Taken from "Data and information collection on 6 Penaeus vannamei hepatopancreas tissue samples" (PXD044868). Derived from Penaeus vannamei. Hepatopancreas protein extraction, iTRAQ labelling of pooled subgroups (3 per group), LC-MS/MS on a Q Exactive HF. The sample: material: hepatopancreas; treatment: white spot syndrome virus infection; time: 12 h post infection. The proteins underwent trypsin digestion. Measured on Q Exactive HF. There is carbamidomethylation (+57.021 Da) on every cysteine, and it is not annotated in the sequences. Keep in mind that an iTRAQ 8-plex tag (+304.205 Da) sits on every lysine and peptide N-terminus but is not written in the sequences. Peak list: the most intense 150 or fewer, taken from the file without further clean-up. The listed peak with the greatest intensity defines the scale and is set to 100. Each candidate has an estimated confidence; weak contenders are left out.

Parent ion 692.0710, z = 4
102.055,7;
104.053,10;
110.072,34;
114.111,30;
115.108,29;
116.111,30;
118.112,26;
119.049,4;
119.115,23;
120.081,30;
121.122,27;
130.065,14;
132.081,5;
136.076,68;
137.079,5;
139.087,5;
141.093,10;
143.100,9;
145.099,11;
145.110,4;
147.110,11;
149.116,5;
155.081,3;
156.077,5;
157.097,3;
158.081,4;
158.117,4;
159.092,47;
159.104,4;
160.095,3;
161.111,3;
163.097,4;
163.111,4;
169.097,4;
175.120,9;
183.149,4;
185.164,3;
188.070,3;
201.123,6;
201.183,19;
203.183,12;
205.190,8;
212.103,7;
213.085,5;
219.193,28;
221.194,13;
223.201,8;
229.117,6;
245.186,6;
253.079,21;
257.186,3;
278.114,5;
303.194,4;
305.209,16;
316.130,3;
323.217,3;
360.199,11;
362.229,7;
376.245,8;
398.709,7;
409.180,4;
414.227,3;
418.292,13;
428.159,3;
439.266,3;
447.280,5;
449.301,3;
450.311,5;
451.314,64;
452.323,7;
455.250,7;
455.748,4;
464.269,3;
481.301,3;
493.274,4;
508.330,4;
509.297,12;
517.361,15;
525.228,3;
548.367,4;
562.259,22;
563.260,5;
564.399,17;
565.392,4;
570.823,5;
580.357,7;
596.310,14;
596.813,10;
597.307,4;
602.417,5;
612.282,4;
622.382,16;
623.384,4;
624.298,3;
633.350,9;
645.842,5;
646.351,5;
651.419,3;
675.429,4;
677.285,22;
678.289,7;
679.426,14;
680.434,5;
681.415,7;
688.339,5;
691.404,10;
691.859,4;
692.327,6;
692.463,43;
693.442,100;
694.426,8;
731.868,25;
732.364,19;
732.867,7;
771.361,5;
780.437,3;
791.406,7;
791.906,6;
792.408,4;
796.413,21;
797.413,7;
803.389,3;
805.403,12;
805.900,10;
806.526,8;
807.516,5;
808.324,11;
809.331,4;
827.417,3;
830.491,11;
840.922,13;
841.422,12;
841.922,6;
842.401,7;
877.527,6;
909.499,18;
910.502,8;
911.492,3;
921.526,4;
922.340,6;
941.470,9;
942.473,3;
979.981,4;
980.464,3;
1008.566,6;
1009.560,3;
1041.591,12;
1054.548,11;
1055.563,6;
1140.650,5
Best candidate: GMYDAVIHVGDFAYNMDSDNAR
Confidence: 99%
Calculated mass: 2764.2528 Da
Precursor error: +0.8 ppm
Share of listed intensity explained: 35%
Backbone bonds with an ion: 15 of 21
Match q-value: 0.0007
Measured neutral mass: 2764.255 Da
Peak identities: 104.05: immonium M, 110.07: immonium H, 114.11: reporter, 115.11: reporter, 116.11: reporter, 118.11: reporter, 119.12: reporter, 121.12: reporter, 136.08: immonium Y, 137.08: immonium Y iso1, 175.12: y1, 360.20: y3, 409.18: internal HVGD, 493.27: b2, 562.26: y5, 563.26: y5 iso1, 596.31: b8^2, 596.81: b8^2 iso1, 645.84: b9^2, 677.29: y6, 678.29: y6 iso1, 731.87: b11^2, 732.36: b11^2 iso1, 732.87: b11^2 iso2, 771.36: b4, 805.40: b12^2, 805.90: b12^2 iso1, 808.32: y7, 809.33: y7 iso1, 840.92: b13^2, 841.42: b13^2 iso1, 841.92: b13^2 iso2, 842.40: b5, 941.47: b6, 942.47: b6 iso1, 1054.55: b7